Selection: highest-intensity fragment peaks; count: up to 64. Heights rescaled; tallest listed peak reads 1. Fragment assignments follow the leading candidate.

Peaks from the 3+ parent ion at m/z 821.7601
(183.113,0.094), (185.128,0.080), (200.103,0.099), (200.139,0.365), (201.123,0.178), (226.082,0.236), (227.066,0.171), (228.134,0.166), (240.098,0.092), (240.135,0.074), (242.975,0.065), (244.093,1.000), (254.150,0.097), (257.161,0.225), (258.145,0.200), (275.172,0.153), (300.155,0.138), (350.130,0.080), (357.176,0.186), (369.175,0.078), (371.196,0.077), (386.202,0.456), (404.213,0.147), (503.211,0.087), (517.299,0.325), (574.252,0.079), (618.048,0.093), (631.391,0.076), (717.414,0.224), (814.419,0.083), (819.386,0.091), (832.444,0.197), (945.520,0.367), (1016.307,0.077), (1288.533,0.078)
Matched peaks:
| m/z | ion |
|---|---|
| 275.172 | y2 |
| 404.213 | y3 |
| 517.299 | y4 |
| 717.414 | y6 |
| 832.444 | y7 |
| 945.520 | y8 |
| 244.093 | b2 |
| 357.176 | b3 |
| 819.386 | b7 |
| 257.161 | y2-H2O |
| 258.145 | y2-NH3 |
| 386.202 | y3-H2O |
| 814.419 | y7-H2O |
| 226.082 | b2-H2O |
| 227.066 | b2-NH3 |
| 503.211 | b4-NH3 |
| 183.113 | internal-SL-H2O |
| 185.128 | internal-AL |
| 200.103 | internal-AQ |
| 201.123 | internal-SL |
| 300.155 | internal-DAL |
Peptide matches:
1. DQLYDALLAQGGSSVLDSLIEQK, fairly confident, 90%
PTMs: none
Error: +1.8 ppm
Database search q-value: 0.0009
Measured neutral mass: 2462.258 Da

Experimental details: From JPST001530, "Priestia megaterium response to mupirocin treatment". The biological material was derived from Priestia megaterium NBRC 15308 = ATCC 14581. Experimental condition: strain: NBRC 15308 (ATCC 14581). Proteolysis was carried out with trypsin. The mass spectrometer used for acquisition was Q Exactive.